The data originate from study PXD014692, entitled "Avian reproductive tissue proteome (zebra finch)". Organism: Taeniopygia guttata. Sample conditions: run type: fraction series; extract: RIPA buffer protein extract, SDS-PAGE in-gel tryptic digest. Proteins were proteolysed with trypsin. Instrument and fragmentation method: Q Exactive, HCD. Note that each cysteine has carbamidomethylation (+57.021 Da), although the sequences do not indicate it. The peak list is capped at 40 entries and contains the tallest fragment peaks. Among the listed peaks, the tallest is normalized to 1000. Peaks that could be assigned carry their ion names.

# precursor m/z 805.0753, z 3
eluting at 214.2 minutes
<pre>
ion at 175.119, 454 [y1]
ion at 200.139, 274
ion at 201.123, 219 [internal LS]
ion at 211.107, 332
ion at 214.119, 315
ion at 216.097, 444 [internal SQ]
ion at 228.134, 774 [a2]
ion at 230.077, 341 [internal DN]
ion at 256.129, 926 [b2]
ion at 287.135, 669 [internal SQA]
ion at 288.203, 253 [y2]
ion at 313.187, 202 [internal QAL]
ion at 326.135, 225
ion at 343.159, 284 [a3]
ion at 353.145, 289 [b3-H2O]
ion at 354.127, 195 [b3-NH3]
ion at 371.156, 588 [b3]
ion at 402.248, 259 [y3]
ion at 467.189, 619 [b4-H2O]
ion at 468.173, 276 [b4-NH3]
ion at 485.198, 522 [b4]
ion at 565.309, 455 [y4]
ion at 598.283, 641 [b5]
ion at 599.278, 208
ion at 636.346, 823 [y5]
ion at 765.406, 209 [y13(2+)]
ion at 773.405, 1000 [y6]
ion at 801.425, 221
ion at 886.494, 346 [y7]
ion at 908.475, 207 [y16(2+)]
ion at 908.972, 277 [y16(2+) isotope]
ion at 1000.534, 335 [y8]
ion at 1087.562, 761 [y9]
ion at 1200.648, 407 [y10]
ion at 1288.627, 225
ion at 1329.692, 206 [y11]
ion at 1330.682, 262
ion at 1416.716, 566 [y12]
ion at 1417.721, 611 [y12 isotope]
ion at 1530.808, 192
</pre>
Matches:
#1 [Formyl]-NLDNLSQALSELSNLHAYNLR	probable
Mods: formylation on the N-terminus | Elemental formula: C103H165N31O36 | Theoretical neutral mass: 2412.2034 Da | From protein: Hemoglobin alpha, subunit D (HBAD, A0A674HCY7) | Residues: 72-92 | Residues whose order the peaks leave open: N1-L2, S6-A8